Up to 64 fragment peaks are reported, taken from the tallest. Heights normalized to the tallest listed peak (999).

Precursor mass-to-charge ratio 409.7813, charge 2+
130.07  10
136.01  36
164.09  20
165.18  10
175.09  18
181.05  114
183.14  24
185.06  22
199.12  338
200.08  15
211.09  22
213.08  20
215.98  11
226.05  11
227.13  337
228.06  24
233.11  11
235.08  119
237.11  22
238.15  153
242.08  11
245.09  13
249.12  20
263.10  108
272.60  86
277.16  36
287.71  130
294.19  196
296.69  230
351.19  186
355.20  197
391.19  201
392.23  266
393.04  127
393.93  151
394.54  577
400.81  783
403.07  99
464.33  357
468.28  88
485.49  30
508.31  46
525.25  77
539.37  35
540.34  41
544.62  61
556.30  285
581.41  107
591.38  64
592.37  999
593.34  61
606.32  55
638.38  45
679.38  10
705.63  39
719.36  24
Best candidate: LIQLLGR(+6.02)
Confidence in the match: 65%
Other possibilities: LLQLLGR(+6.02) [35%]
Peak annotations under the best match:
164.09 y1-17
181.05 y1
199.12 a2
227.13 b2
238.15 y2
296.69 y5(2+)
351.19 y3
355.20 b3
400.81 parent-18(2+)
464.33 y4
468.28 b4
581.41 b5
592.37 y5
593.34 y5 13C
638.38 b6

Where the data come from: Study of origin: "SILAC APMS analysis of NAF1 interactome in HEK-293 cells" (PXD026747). Sample: Homo sapiens. Sample conditions: strain: Flp-In T-REx 293; material: cells; time: 3 h induction. Proteolysis was carried out with trypsin. Source instrument: LTQ Orbitrap Elite. Low-resolution MS/MS; allow 0.5 m/z on fragment masses.